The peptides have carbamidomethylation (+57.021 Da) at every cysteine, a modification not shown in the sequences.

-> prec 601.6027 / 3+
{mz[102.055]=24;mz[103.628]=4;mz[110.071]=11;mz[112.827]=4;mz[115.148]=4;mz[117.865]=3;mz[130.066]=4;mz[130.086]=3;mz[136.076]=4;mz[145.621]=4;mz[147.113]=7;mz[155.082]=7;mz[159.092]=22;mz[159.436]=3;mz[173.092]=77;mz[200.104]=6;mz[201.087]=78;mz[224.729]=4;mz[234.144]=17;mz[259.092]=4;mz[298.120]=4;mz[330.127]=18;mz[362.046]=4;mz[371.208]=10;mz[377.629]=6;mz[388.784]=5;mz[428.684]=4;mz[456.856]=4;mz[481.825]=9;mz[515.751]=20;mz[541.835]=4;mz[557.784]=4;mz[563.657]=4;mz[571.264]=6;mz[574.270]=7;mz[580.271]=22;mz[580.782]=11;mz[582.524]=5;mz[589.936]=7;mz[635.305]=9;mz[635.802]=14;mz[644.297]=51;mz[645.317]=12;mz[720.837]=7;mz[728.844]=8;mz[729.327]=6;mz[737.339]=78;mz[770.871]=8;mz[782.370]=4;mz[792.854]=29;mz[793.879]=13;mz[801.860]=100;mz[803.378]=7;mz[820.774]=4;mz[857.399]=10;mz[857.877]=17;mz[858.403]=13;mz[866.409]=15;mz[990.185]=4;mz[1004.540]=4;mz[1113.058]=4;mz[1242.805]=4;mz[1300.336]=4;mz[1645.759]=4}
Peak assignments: y1 at 147.113, y2 at 234.144, y3 at 371.208, y9^2 at 515.751, y10^2 at 580.271, y11^2 at 644.297, y12^2 at 737.339, y13^2 at 801.860, b2 at 201.087, b3 at 330.127, y1-NH3 at 130.086, y10-H2O^2 at 571.264, y13-H2O^2 at 792.854, y14-NH3^2 at 857.877, a2 at 173.092, internal EE at 259.092, imm E at 102.055, imm H at 110.071, imm W at 159.092
Proposed peptide: AEEWQESRTEGEHSK
Conf.: 0.99
Mods: none
Monoisotopic mass: 1801.7867 Da
Precursor mass error: -0.2 ppm
Cleavages seen: 8 of 14
Protein match: TIP41-like protein (TIPRL, O75663)
Precursor neutral mass: 1801.786 Da
Order not shown by the fragments: A1-E2, S7-E12

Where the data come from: The sample was sourced from Homo sapiens. Peptides were fragmented with HCD.